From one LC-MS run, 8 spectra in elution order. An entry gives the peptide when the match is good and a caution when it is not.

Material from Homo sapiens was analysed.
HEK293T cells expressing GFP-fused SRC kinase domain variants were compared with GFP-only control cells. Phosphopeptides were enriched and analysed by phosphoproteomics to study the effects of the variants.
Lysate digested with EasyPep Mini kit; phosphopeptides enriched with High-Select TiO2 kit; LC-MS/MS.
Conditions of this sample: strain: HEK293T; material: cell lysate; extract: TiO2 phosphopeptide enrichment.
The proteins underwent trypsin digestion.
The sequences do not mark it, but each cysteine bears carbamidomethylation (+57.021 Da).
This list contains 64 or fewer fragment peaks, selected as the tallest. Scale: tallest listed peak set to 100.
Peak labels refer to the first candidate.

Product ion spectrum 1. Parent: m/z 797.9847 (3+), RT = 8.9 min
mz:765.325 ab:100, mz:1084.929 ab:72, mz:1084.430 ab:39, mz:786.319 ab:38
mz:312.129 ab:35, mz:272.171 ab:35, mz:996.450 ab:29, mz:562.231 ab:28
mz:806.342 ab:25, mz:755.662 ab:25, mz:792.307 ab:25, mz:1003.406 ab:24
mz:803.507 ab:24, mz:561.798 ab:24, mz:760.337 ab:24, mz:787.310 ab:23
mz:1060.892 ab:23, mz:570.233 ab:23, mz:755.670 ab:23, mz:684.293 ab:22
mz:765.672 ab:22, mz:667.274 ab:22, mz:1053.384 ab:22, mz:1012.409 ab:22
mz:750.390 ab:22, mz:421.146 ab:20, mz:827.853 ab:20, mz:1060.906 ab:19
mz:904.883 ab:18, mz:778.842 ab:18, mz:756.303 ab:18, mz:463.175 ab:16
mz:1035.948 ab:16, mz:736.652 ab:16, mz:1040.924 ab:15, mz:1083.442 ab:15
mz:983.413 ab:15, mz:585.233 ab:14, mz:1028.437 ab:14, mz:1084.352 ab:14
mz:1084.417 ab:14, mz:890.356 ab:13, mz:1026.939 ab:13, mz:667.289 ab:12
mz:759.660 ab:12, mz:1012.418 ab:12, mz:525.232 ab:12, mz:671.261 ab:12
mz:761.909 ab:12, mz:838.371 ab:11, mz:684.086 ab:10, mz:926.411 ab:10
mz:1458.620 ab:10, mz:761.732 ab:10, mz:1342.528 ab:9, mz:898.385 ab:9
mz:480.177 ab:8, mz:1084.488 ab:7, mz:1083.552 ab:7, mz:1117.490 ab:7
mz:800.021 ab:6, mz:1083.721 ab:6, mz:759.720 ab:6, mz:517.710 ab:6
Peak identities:
ion	m/z
y2 +PR	272.171
y19^2	983.413
y20^2 +D	1040.924
y21^2 +S	1084.430
b3 +SHS	312.129
b6 +DAS	585.233
b7 +V	684.293
b12^2	570.233
b18^2	890.356
b21^2 +SSS(+79.97)	1060.892
y8-H3PO4	838.371
b5-H2O	480.177
b11-H2O^2	517.710
p-H3PO4^3	765.325
p-NH3^3	792.307
y21^2 13C	1084.929
Matches:
  SHSDASVGSHSSTESEHGSSS(+79.97)PR [55%]
  SHSDASVGSHSSTESEHGS(+79.97)SSPR [10%]
  SHSDASVGSHSSTES(+79.97)EHGSSSPR [5%]
  SHSDASVGSHS(+79.97)STESEHGSSSPR [5%]

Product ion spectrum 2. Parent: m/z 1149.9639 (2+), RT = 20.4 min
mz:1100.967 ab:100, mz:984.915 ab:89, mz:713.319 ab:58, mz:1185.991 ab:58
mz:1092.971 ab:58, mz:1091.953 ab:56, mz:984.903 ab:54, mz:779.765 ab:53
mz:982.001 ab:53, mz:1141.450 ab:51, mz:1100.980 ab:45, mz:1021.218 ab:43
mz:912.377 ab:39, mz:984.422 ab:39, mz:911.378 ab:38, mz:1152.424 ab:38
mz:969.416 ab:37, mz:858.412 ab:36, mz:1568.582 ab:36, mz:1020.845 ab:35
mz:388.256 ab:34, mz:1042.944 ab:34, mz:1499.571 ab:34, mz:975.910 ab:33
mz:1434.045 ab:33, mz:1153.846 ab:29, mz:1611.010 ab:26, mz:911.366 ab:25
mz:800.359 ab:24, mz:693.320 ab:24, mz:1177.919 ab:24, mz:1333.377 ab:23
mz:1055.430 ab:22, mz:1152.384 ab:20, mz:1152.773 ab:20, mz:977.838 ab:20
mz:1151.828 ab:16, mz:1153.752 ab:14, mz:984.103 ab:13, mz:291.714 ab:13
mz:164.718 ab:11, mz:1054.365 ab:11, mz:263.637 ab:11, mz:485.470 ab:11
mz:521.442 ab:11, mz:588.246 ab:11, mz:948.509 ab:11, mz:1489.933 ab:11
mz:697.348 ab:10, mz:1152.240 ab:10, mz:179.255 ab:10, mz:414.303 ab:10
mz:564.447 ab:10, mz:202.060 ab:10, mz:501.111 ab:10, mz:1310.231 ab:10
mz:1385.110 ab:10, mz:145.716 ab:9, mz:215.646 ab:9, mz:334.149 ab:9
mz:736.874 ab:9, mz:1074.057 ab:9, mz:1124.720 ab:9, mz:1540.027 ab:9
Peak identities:
ion	m/z
y4	388.256
y7 +SAS(+79.97)	713.319
y8 +S	800.359
y20^2	984.422
b9	911.378
b11 +GS	1055.430
b15	1499.571
y20-NH3^2	975.910
b16-H2O	1568.582
p-H3PO4^2	1100.980
p-NH3^2	1141.450
b9 13C	912.377
Matches:
  SEDPPGQEAGSEEEGSSAS(+79.97)GLAK [70%]
  SEDPPGQEAGSEEEGSS(+79.97)ASGLAK [10%]
  SEDPPGQEAGSEEEGS(+79.97)SASGLAK [5%]

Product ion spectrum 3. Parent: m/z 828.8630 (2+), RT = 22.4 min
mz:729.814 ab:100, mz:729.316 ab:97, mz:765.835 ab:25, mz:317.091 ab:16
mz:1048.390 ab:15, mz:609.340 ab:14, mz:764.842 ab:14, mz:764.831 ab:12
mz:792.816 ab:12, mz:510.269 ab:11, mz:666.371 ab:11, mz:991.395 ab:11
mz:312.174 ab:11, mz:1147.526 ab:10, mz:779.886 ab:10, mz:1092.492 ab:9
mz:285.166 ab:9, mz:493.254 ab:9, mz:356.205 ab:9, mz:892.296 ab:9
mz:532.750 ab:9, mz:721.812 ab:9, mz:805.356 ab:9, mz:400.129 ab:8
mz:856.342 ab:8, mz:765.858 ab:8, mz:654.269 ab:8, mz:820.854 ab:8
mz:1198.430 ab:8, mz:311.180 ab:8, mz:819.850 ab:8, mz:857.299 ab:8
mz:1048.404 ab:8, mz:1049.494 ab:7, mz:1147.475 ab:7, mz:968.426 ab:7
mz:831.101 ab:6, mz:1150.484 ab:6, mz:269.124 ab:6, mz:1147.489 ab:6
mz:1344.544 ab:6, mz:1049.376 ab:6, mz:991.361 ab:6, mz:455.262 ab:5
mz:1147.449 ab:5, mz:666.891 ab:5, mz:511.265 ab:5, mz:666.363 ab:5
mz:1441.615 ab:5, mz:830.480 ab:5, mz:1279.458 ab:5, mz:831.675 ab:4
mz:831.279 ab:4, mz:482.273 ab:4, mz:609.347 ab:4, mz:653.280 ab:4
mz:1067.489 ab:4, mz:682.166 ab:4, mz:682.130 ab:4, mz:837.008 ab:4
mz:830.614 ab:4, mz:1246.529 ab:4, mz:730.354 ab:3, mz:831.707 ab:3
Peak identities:
ion	m/z
y6	805.356
y7 +Y(+79.97)	1048.390
y8 +V	1147.449
y9 +V	1246.529
y11^2 +PN	729.316
y12^2 +A	764.831
b6	510.269
b7 +V	609.340
b11-H2O	1279.458
a6	482.273
p-H3PO4^2	779.886
p-H2O^2	819.850
y11^2 13C	729.814
Matches:
  GAAPNVVY(+79.97)TY(+79.97)TGKR [60%]
  GAAPNVVY(+79.97)TYT(+79.97)GKR [15%]
  GAAPNVVY(+79.97)T(+79.97)YTGKR [10%]

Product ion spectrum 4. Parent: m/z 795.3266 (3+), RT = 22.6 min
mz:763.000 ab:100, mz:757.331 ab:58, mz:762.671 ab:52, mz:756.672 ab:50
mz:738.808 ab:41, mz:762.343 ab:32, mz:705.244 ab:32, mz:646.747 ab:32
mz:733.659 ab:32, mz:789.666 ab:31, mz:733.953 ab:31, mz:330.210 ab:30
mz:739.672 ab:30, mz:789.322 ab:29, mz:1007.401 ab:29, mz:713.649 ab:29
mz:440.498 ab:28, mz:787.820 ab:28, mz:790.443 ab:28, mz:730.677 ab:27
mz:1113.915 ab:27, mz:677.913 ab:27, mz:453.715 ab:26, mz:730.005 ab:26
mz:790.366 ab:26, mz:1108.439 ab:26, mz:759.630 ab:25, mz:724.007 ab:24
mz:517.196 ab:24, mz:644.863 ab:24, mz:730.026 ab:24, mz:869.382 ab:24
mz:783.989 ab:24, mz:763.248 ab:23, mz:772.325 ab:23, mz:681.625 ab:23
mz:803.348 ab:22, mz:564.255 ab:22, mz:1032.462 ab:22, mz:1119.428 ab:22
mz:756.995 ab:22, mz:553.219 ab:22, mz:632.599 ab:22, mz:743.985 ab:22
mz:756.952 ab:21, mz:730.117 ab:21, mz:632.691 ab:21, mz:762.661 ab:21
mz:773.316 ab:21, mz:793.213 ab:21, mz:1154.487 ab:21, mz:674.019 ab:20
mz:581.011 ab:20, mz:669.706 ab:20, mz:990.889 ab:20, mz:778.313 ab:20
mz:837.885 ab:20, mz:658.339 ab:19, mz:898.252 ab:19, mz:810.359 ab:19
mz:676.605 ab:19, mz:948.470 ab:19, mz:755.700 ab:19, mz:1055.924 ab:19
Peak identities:
ion	m/z
y6	778.313
y10^2	646.747
y12^2 +PS	738.808
y16^2	1007.401
y18^2 +DS	1108.439
b19^2	1119.428
y13-H3PO4^2	773.316
p-H3PO4^3	762.671
p-H2O^3	789.322
p-NH3^3	789.666
p-H3PO4^3 13C	763.000
Matches:
  APDSTLRS(+79.97)PSS(+79.97)PIHEEDEEK [50%]
  APDSTLRSPS(+79.97)S(+79.97)PIHEEDEEK [10%]
  APDSTLRS(+79.97)PS(+79.97)SPIHEEDEEK [10%]
  APDS(+79.97)TLRSPSS(+79.97)PIHEEDEEK [5%]

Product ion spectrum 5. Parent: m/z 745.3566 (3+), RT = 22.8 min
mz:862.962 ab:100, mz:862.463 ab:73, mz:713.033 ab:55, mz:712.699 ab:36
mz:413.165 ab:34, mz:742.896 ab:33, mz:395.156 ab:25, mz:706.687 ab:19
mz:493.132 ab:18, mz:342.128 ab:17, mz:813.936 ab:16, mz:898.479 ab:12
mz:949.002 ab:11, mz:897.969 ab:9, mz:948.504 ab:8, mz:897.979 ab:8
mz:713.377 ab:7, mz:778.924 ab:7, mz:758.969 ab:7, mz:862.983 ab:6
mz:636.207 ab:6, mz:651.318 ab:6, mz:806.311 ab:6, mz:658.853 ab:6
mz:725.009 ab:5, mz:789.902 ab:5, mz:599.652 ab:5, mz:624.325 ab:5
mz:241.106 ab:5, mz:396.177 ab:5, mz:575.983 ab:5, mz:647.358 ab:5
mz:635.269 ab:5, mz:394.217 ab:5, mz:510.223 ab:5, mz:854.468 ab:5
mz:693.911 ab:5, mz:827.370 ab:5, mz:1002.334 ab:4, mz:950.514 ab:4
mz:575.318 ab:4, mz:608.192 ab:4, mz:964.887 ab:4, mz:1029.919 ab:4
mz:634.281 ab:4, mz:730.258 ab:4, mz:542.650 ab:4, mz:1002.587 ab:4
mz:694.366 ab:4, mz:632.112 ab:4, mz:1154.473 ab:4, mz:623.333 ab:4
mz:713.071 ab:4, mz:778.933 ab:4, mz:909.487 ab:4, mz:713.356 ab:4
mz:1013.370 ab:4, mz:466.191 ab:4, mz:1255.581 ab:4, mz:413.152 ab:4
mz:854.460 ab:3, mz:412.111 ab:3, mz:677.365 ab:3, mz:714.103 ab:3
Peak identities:
ion	m/z
y7	909.487
y11^2	623.333
y12^2 +A	658.853
y13^2 +A	694.366
y14^2 +P	742.896
y16^2 +AA	813.936
y17^2 +P	862.463
y18^2 +A	897.979
y19^2 +T	948.504
b5	608.192
y14-H3PO4^2	693.911
b3-H3PO4	342.128
b4-H3PO4	413.165
b4-H2O	493.132
b5-H3PO4	510.223
a3	412.111
p-H3PO4^3	712.699
p-H3PO4^3 13C	713.033
y17^2 13C	862.962
y18^2 13C	898.479
y19^2 13C	949.002
Matches:
  (+42.01)-S(+79.97)ETAPAAPAAPAPAEKT(+79.97)PVKK [85%]
Monoisotopic mass: 2233.0433 Da
Precursor mass error: +2.1 ppm
Residues whose order the peaks leave open: S1-E2, P11-A14, E15-K21

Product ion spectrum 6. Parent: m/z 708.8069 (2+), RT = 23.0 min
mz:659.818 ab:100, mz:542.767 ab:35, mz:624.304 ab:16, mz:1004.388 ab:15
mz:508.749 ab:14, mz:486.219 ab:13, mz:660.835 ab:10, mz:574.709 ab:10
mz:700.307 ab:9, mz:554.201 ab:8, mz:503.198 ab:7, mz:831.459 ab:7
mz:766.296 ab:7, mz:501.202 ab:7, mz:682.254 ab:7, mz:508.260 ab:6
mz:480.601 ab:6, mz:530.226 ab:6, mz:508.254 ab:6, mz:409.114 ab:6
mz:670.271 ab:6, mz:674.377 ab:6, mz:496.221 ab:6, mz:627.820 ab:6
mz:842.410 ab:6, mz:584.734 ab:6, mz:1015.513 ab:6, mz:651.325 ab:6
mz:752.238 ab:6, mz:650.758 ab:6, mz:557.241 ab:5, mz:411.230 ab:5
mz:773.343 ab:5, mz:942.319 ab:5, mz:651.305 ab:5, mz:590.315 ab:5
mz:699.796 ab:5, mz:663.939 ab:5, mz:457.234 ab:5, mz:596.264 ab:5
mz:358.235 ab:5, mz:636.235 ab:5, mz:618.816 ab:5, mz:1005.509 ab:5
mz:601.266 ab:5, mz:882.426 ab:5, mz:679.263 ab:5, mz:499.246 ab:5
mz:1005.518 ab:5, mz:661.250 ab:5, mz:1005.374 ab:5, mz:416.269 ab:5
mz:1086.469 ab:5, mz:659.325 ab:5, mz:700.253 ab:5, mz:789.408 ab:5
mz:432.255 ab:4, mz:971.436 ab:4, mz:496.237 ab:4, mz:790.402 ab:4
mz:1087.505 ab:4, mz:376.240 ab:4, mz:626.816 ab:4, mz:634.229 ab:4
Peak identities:
ion	m/z
y3 +ERK	432.255
y5 +LE	674.377
y6 +D	789.408
y8 +PE	1015.513
y8^2	508.254
y8-H2O^2	499.246
y9-H3PO4^2	542.767
y10-H3PO4^2	624.304
b5-H3PO4	530.226
p-H3PO4^2	659.818
p-H2O^2	699.796
Matches:
  AYS(+79.97)PEDLEERK [98%]
Monoisotopic mass: 1415.5970 Da
Precursor mass error: +1.6 ppm
Residues whose order the peaks leave open: A1-S3, P4-E5, L7-E8, E9-K11

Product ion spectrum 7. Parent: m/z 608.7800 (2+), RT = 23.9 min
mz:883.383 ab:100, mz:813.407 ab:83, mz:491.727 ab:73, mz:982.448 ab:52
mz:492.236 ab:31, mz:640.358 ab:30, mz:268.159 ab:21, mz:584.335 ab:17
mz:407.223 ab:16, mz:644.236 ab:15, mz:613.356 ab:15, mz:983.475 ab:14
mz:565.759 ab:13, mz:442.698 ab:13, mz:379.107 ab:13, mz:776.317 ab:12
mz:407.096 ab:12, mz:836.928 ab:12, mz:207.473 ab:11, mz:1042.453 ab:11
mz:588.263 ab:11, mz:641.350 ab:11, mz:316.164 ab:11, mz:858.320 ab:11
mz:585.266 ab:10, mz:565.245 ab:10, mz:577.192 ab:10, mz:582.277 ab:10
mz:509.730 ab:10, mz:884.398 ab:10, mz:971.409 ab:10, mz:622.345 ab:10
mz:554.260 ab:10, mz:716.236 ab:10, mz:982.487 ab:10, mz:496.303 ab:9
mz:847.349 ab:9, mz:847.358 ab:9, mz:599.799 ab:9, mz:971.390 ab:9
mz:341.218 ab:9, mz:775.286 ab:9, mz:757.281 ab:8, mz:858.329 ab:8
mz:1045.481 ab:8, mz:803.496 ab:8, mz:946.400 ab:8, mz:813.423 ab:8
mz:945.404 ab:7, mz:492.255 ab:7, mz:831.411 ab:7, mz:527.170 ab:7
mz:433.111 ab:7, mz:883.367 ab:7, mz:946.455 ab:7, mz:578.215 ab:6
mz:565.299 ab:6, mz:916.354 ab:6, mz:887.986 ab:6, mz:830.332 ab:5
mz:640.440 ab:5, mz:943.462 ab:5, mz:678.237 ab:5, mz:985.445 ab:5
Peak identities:
ion	m/z
y4	496.303
y6 +GS	640.358
y7 +Y(+79.97)	883.383
y8 +V	982.448
y8^2	491.727
b7	858.320
b8 +L	971.409
b9 +A	1042.453
y6-H2O	622.345
b3-H2O	316.164
a7	830.332
Matches:
  SFVY(+79.97)GSHLAR [99%]
Monoisotopic mass: 1215.5438 Da
Precursor mass error: +1.4 ppm
Residues whose order the peaks leave open: S1-F2, G5-S6

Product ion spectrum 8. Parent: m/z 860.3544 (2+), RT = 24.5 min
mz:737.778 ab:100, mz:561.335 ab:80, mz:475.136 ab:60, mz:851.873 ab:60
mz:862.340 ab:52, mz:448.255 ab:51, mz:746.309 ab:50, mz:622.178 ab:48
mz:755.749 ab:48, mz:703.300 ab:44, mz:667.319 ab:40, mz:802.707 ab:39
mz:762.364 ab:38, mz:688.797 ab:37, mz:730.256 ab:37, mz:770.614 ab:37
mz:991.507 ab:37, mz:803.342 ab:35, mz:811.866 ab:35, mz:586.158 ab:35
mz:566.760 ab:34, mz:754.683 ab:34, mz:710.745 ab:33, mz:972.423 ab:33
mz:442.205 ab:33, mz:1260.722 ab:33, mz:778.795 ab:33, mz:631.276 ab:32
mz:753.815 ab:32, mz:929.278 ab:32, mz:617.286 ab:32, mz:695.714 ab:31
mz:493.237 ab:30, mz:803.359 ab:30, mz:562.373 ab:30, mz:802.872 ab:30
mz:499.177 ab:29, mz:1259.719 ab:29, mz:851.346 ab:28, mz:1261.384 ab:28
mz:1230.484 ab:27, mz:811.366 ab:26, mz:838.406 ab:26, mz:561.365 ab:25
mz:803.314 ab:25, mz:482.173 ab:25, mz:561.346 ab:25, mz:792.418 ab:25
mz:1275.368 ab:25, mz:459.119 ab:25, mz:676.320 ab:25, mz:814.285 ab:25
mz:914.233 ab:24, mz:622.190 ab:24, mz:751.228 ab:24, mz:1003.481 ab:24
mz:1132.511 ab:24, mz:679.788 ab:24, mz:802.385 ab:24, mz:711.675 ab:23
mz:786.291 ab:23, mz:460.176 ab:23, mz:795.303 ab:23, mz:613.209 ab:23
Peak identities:
ion	m/z
y9	991.507
b9	929.278
b5-H3PO4	460.176
p-H3PO4^2	811.366
p-H2O^2	851.346
p-H3PO4^2 13C	811.866
Matches:
  SSDTS(+79.97)GNEASEIESVK [20%]
  S(+79.97)SDTSGNEASEIESVK [20%]
  SSDT(+79.97)SGNEASEIESVK [15%]